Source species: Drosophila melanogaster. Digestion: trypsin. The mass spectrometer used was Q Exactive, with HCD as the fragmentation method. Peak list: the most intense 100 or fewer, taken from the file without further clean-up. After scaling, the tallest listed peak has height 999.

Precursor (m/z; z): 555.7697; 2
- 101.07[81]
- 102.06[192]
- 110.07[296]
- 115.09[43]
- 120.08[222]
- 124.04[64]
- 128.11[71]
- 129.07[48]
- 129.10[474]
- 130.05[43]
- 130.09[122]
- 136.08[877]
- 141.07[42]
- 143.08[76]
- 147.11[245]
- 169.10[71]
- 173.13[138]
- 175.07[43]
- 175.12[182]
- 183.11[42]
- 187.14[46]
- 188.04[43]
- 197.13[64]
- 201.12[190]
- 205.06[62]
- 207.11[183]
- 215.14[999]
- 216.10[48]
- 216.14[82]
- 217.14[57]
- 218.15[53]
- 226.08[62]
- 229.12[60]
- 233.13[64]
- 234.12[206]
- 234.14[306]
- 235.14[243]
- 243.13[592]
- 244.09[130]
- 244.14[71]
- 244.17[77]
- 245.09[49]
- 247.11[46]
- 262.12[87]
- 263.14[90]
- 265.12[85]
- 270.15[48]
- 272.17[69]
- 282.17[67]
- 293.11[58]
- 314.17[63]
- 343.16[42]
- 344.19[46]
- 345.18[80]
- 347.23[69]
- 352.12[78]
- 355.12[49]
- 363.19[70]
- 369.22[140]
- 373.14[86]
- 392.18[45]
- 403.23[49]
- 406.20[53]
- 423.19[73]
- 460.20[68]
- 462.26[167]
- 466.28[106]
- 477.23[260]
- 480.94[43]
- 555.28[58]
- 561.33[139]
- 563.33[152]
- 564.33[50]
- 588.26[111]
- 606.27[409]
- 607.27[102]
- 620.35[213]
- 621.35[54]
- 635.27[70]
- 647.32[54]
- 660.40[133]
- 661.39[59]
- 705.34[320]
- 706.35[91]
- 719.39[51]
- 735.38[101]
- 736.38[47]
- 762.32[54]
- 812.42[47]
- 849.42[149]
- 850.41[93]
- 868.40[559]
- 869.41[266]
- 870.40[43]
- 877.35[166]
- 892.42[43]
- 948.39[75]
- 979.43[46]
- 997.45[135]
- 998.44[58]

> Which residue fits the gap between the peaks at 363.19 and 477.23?
It works out to 114.04, which fits asparagine (N) (residue mass 114.04).

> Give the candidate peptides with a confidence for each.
{"LEYVENESK": 0.99}

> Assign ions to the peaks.
- imm E, 102.06
- y1-H2O, 129.10
- y1-NH3, 130.09
- imm Y, 136.08
- y1, 147.11
- int. VE-CO, 201.12
- a2, 215.14
- int. EN-CO, 216.10
- a2 13C, 216.14
- int. EN-H2O, 226.08
- int. VE, 229.12
- y2, 234.14
- int. YV-CO, 235.14
- b2, 243.13
- int. EN, 244.09
- b2 13C, 244.14
- int. YV, 263.14
- int. EY-CO, 265.12
- int. EY, 293.11
- int. VEN, 343.16
- y3-H2O, 345.18
- int. ENE-H2O, 355.12
- y3, 363.19
- int. ENE, 373.14
- int. EYV, 392.18
- b3, 406.20
- y4-NH3, 460.20
- y4, 477.23
- y5-H2O, 588.26
- y5, 606.27
- y5 13C, 607.27
- y6, 705.34
- y6 13C, 706.35
- y7, 868.40
- y7 13C, 869.41
- y8, 997.45

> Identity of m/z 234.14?
The peak at m/z 234.14 is assigned to y2, which represents the last 2 residues (SK), charge 1+.